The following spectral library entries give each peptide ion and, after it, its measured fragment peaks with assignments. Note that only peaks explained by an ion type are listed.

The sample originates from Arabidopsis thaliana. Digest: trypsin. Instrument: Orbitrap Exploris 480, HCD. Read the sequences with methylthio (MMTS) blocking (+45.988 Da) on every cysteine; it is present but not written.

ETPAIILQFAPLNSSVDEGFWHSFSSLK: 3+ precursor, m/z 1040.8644
1. Ion at 120.081, int. 9 = F immonium
2. Ion at 129.103, int. 7 = y1-H2O
3. Ion at 141.103, int. 22 = internal PA-CO
4. Ion at 147.113, int. 9 = y1
5. Ion at 169.098, int. 87 = internal PA
6. Ion at 183.150, int. 10 = internal PL-CO
7. Ion at 199.181, int. 11 = internal II-CO
8. Ion at 203.103, int. 9 = a2
9. Ion at 211.145, int. 10 = internal PL
10. Ion at 213.088, int. 10 = b2-H2O
11. Ion at 227.176, int. 12 = internal II
12. Ion at 231.098, int. 13 = b2
13. Ion at 242.151, int. 33 = internal LQ
14. Ion at 270.146, int. 11 = internal TPA
15. Ion at 276.135, int. 13 = internal QF
16. Ion at 282.182, int. 94 = internal PAI
17. Ion at 310.140, int. 31 = b3-H2O
18. Ion at 325.188, int. 24 = internal PLN
19. Ion at 347.172, int. 16 = internal QFA
20. Ion at 347.230, int. 6 = y3
21. Ion at 355.235, int. 23 = internal ILQ
22. Ion at 371.194, int. 8 = a4
23. Ion at 381.178, int. 35 = b4-H2O
24. Ion at 383.228, int. 11 = internal TPAI
25. Ion at 389.219, int. 21 = internal LQF
26. Ion at 395.266, int. 48 = internal PAII
27. Ion at 399.188, int. 41 = b4
28. Ion at 412.220, int. 8 = internal PLNS
29. Ion at 434.261, int. 16 = y4
30. Ion at 460.258, int. 18 = internal LQFA
31. Ion at 484.277, int. 9 = a5
32. Ion at 494.262, int. 40 = b5-H2O
33. Ion at 502.303, int. 6 = internal ILQF
34. Ion at 508.351, int. 18 = internal PAIIL
35. Ion at 512.273, int. 46 = b5
36. Ion at 581.331, int. 14 = y5
37. Ion at 607.346, int. 29 = b6-H2O
38. Ion at 625.358, int. 25 = b6
39. Ion at 636.410, int. 14 = internal PAIILQ
40. Ion at 668.362, int. 36 = y6
41. Ion at 720.430, int. 7 = b7-H2O
42. Ion at 738.443, int. 10 = b7
43. Ion at 805.423, int. 35 = y7
44. Ion at 913.922, int. 15 = y16²⁺
45. Ion at 970.469, int. 8 = y17²⁺
46. Ion at 991.503, int. 29 = y8
47. Ion at 1009.990, int. 15 = y18-H2O²⁺
48. Ion at 1010.483, int. 25 = y18-NH3²⁺
49. Ion at 1018.992, int. 100 = y18²⁺
50. Ion at 1045.507, int. 6 = y19-H2O²⁺
51. Ion at 1046.004, int. 11 = y19-NH3²⁺
52. Ion at 1054.510, int. 46 = y19²⁺
53. Ion at 1128.046, int. 23 = y20²⁺
54. Ion at 1138.570, int. 11 = y9
55. Ion at 1183.068, int. 10 = y21-H2O²⁺
56. Ion at 1183.563, int. 26 = y21-NH3²⁺
57. Ion at 1192.074, int. 8 = y21²⁺
58. Ion at 1192.569, int. 17 = y21²⁺ iso1
59. Ion at 1195.592, int. 32 = y10
60. Ion at 1240.111, int. 8 = y22-NH3²⁺
61. Ion at 1248.615, int. 17 = y22²⁺
62. Ion at 1305.161, int. 7 = y23²⁺
63. Ion at 1305.663, int. 14 = y23²⁺ iso1
64. Ion at 1324.636, int. 27 = y11
65. Ion at 1439.662, int. 36 = y12
66. Ion at 1538.731, int. 19 = y13
67. Ion at 1625.765, int. 21 = y14
68. Ion at 1712.793, int. 26 = y15
69. Ion at 1826.842, int. 19 = y16
70. Ion at 2036.974, int. 48 = y18
71. Ion at 2108.016, int. 8 = y19
72. Ion at 2109.026, int. 11 = y19 iso1
Estimated confidence: 0.99

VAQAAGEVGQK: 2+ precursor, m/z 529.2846
1. Ion at 129.066, int. 3 = internal AG
2. Ion at 129.103, int. 10 = y1-H2O
3. Ion at 130.087, int. 4 = y1-NH3
4. Ion at 143.118, int. 46 = a2
5. Ion at 147.113, int. 13 = y1
6. Ion at 171.113, int. 39 = b2
7. Ion at 172.109, int. 9 = internal AQ-CO
8. Ion at 186.088, int. 3 = internal GQ
9. Ion at 187.072, int. 8 = internal GE
10. Ion at 200.104, int. 32 = internal AQ
11. Ion at 257.162, int. 3 = y2-H2O
12. Ion at 258.109, int. 7 = internal AGE
13. Ion at 258.146, int. 5 = y2-NH3
14. Ion at 271.141, int. 13 = internal AQA
15. Ion at 271.178, int. 3 = a3
16. Ion at 275.172, int. 6 = y2
17. Ion at 285.157, int. 4 = internal VGQ
18. Ion at 286.140, int. 4 = internal GEV
19. Ion at 299.172, int. 29 = b3
20. Ion at 315.167, int. 4 = y3-NH3
21. Ion at 329.146, int. 4 = internal AAGE
22. Ion at 332.194, int. 37 = y3
23. Ion at 342.178, int. 5 = internal AQAA
24. Ion at 342.215, int. 2 = a4
25. Ion at 343.162, int. 2 = internal GEVG
26. Ion at 344.686, int. 5 = y7²⁺
27. Ion at 353.183, int. 2 = b4-NH3
28. Ion at 357.178, int. 3 = internal AGEV
29. Ion at 370.209, int. 8 = b4
30. Ion at 413.252, int. 2 = y4-H2O
31. Ion at 414.199, int. 2 = internal EVGQ
32. Ion at 414.236, int. 2 = y4-NH3
33. Ion at 431.263, int. 35 = y4
34. Ion at 435.229, int. 60 = y9-H2O²⁺
35. Ion at 441.247, int. 2 = b5
36. Ion at 444.233, int. 2 = y9²⁺
37. Ion at 471.235, int. 2 = y10-NH3²⁺
38. Ion at 560.306, int. 8 = y5
39. Ion at 599.316, int. 3 = y6-H2O
40. Ion at 600.302, int. 3 = y6-NH3
41. Ion at 617.327, int. 58 = y6
42. Ion at 627.313, int. 2 = b7
43. Ion at 670.355, int. 2 = y7-H2O
44. Ion at 671.337, int. 3 = y7-NH3
45. Ion at 688.364, int. 71 = y7
46. Ion at 742.379, int. 3 = y8-NH3
47. Ion at 759.402, int. 100 = y8
48. Ion at 869.450, int. 5 = y9-H2O
49. Ion at 870.435, int. 32 = y9-NH3
50. Ion at 887.461, int. 20 = y9
51. Ion at 941.478, int. 2 = y10-NH3
52. Ion at 958.499, int. 19 = y10
Estimated confidence: 0.99

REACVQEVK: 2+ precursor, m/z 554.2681
1. Ion at 129.103, int. 29 = y1-H2O
2. Ion at 130.087, int. 24 = y1-NH3
3. Ion at 147.113, int. 42 = y1
4. Ion at 228.135, int. 3 = internal VQ
5. Ion at 228.171, int. 4 = y2-H2O
6. Ion at 240.099, int. 2 = internal QE-H2O
7. Ion at 246.182, int. 30 = y2
8. Ion at 258.109, int. 5 = internal QE
9. Ion at 286.151, int. 2 = b2
10. Ion at 303.131, int. 7 = b5²⁺
11. Ion at 357.186, int. 2 = b3
12. Ion at 357.214, int. 6 = y3-H2O
13. Ion at 367.160, int. 8 = b6²⁺
14. Ion at 375.224, int. 3 = y3
15. Ion at 431.681, int. 3 = b7²⁺
16. Ion at 503.283, int. 1 = y4
17. Ion at 506.186, int. 17 = b4
18. Ion at 545.265, int. 3 = parent-H2O²⁺
19. Ion at 545.756, int. 8 = parent-NH3²⁺
20. Ion at 577.260, int. 8 = a5
21. Ion at 588.229, int. 2 = b5-NH3
22. Ion at 605.255, int. 34 = b5
23. Ion at 705.319, int. 7 = a6
24. Ion at 716.292, int. 3 = b6-NH3
25. Ion at 733.314, int. 40 = b6
26. Ion at 822.386, int. 2 = y7
27. Ion at 834.362, int. 33 = a7
28. Ion at 845.331, int. 8 = b7-NH3
29. Ion at 862.356, int. 100 = b7
30. Ion at 933.431, int. 16 = a8
31. Ion at 951.429, int. 2 = y8
32. Ion at 961.424, int. 19 = b8
Estimated confidence: 0.99

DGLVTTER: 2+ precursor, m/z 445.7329
1. Ion at 143.118, int. 2 = internal GL-CO
2. Ion at 145.062, int. 5 = a2
3. Ion at 158.093, int. 2 = y1-NH3
4. Ion at 171.114, int. 2 = internal GL
5. Ion at 173.056, int. 9 = b2
6. Ion at 173.129, int. 4 = internal VT-CO
7. Ion at 175.120, int. 15 = y1
8. Ion at 185.166, int. 9 = internal LV-CO
9. Ion at 201.124, int. 8 = internal VT
10. Ion at 213.161, int. 3 = internal LV
11. Ion at 231.098, int. 2 = internal TE
12. Ion at 258.146, int. 15 = a3
13. Ion at 268.131, int. 1 = b3-H2O
14. Ion at 286.141, int. 35 = b3
15. Ion at 287.138, int. 3 = y2-NH3
16. Ion at 350.704, int. 2 = y6-H2O²⁺
17. Ion at 388.185, int. 3 = y3-NH3
18. Ion at 405.210, int. 13 = y3
19. Ion at 437.223, int. 5 = parent-NH3²⁺
20. Ion at 488.249, int. 2 = y4-H2O
21. Ion at 506.258, int. 92 = y4
22. Ion at 587.316, int. 7 = y5-H2O
23. Ion at 605.326, int. 100 = y5
24. Ion at 718.415, int. 6 = y6
Estimated confidence: 0.95